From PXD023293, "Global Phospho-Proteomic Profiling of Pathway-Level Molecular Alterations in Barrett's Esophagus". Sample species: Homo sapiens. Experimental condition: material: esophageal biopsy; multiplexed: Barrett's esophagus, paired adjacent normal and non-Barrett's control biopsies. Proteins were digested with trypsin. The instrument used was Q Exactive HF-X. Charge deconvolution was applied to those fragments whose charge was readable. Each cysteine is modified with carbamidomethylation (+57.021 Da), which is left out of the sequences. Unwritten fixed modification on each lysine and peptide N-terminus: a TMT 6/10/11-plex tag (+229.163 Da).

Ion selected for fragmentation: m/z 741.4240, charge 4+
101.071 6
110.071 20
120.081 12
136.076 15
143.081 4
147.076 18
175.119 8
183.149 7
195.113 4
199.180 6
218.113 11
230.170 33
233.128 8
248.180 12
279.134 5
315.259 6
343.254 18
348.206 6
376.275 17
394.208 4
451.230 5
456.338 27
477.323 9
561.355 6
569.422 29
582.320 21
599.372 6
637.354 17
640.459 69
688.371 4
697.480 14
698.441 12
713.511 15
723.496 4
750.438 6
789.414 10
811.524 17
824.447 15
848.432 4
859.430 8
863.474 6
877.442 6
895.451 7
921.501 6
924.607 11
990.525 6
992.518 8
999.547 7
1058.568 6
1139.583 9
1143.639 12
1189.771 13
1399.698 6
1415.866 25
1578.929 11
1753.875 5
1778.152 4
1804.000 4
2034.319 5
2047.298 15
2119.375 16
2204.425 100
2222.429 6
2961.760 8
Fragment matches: {"101.071": "Q immonium", "230.170": "cleaved tag", "376.275": "y1", "477.323": "y2", "599.372": "b3", "637.354": "y3", "698.441": "b4", "750.438": "y4", "811.524": "b5", "924.607": "b6", "1143.639": "y8"}
Assignment: QLQVLLLENNPLQSPPAQICTK (90%)
Modified residues: only the fixed ones | Elemental formula: C126[13C]8H226N32[15N]2O38S | Mass error: -2.0 ppm | Explained intensity: 18% | Cleavages seen: 9 of 21 | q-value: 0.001 | Protein match: Leucine-rich repeat and calponin homology domain-containing protein 1 (LRCH1, Q9Y2L9) | Position in protein: 257-278 | Order taken from the database: Q1-Q3, L7-S14, P15-Q18